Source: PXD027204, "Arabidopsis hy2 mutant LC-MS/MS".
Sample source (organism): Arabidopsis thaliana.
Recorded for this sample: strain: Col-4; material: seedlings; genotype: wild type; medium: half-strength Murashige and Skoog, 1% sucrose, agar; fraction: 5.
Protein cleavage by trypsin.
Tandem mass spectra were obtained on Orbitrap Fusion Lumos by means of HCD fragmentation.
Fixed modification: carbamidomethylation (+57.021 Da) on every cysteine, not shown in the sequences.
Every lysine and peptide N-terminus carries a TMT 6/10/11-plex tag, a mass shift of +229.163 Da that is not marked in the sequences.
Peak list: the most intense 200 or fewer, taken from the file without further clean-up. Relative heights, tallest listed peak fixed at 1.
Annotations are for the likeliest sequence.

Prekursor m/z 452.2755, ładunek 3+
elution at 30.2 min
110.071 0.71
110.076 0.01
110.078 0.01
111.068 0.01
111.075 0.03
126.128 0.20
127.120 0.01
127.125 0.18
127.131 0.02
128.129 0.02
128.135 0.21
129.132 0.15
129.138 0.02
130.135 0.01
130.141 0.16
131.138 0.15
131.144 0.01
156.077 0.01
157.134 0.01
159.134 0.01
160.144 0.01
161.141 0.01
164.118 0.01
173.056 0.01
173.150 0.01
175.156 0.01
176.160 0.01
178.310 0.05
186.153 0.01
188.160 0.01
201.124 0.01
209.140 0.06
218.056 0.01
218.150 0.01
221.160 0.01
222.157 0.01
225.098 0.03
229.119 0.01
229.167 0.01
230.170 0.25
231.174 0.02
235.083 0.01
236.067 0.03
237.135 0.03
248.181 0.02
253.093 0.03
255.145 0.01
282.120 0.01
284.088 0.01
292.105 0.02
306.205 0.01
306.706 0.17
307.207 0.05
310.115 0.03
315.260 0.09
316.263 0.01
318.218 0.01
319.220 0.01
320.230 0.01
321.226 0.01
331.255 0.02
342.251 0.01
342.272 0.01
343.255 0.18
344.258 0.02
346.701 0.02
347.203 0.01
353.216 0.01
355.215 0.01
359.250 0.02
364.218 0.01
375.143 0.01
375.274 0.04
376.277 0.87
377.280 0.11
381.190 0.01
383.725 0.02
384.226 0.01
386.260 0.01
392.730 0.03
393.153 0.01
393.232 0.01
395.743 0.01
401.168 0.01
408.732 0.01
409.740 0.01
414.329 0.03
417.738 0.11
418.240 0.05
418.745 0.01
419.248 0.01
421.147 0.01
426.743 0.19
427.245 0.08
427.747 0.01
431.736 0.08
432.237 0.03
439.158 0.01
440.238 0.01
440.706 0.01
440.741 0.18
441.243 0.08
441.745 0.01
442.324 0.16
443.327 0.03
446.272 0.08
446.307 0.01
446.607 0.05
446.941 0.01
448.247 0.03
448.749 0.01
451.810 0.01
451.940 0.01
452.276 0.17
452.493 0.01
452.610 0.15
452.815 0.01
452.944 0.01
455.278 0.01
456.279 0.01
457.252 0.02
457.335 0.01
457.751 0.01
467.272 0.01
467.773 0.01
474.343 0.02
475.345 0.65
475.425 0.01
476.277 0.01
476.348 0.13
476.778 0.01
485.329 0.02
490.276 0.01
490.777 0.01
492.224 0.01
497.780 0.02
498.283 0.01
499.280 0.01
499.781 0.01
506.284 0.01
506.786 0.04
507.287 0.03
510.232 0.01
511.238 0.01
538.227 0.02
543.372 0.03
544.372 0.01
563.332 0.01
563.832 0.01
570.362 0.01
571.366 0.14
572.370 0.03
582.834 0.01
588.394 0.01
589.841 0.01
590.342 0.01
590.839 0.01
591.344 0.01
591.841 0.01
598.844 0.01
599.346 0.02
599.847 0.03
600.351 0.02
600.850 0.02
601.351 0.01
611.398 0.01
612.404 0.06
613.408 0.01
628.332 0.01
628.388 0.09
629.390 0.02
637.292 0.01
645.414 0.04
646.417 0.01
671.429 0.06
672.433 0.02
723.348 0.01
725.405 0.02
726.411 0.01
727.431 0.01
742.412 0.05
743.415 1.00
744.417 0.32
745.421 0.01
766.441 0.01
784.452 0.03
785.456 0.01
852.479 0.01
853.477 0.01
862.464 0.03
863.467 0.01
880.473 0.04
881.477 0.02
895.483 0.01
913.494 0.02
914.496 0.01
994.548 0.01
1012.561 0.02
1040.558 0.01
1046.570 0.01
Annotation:
mz,ion
110.07,immonium H
126.13,reporter
127.12,reporter
127.13,reporter
127.13,reporter
128.13,reporter
128.14,reporter
129.13,reporter
129.14,reporter
130.14,reporter
130.14,reporter
131.14,reporter
131.14,reporter
173.06,GD internal
201.12,VE-CO internal
209.14,HV-CO internal
225.10,DH-CO internal
229.12,VE internal
230.17,intact tag
231.17,intact tag isotope
237.14,HV internal
253.09,DH internal
306.71,y3(2+)
307.21,y3(2+) isotope
310.12,GDH internal
315.26,a1
316.26,a1 isotope
343.26,b1
344.26,b1 isotope
355.22,y4-H2O(2+)
359.25,y1-NH3
364.22,y4(2+)
376.28,y1
377.28,y1 isotope
383.73,y5-H2O(2+)
384.23,y5-H2O(2+) isotope
392.73,y5(2+)
393.23,y5(2+) isotope
401.17,VEGD internal
414.33,a2
431.74,b6-H2O(2+)
432.24,b6-H2O(2+) isotope
439.16,EGDH internal
440.74,b6(2+)
441.24,b6(2+) isotope
441.75,b6(2+) 2nd isotope
442.32,b2
443.33,b2 isotope
446.27,p-H2O(3+)
446.61,p-H2O(3+) isotope
446.94,p-H2O(3+) 2nd isotope
448.25,y6-H2O(2+)
448.75,y6-H2O(2+) isotope
452.28,p(3+)
452.61,p(3+) isotope
452.94,p(3+) 2nd isotope
457.25,y6(2+)
457.34,y2-H2O
457.75,y6(2+) isotope
475.35,y2
476.35,y2 isotope
490.28,b7(2+)
490.78,b7(2+) isotope
497.78,y7-H2O(2+)
498.28,y7-H2O(2+) isotope
506.79,y7(2+)
507.29,y7(2+) isotope
543.37,a3
544.37,a3 isotope
571.37,b3
572.37,b3 isotope
612.40,y3
613.41,y3 isotope
628.39,b4
629.39,b4 isotope
725.41,b5-H2O
726.41,b5-H2O isotope
727.43,y4
743.42,b5
744.42,b5 isotope
745.42,b5 2nd isotope
766.44,y5-H2O
784.45,y5
785.46,y5 isotope
852.48,a6
853.48,a6 isotope
862.46,b6-H2O
863.47,b6-H2O isotope
880.47,b6
881.48,b6 isotope
895.48,y6-H2O
913.49,y6
914.50,y6 isotope
994.55,y7-H2O
1012.56,y7
Candidate: IVEGDHVK
How sure: secure, 99%
Modified residues: only the fixed ones | Calculated mass: 1353.8022 Da | Error: +1.8 ppm | Bond coverage: 7 of 7 | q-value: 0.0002 | Observed mass: 1353.805 Da | Order taken from the database: none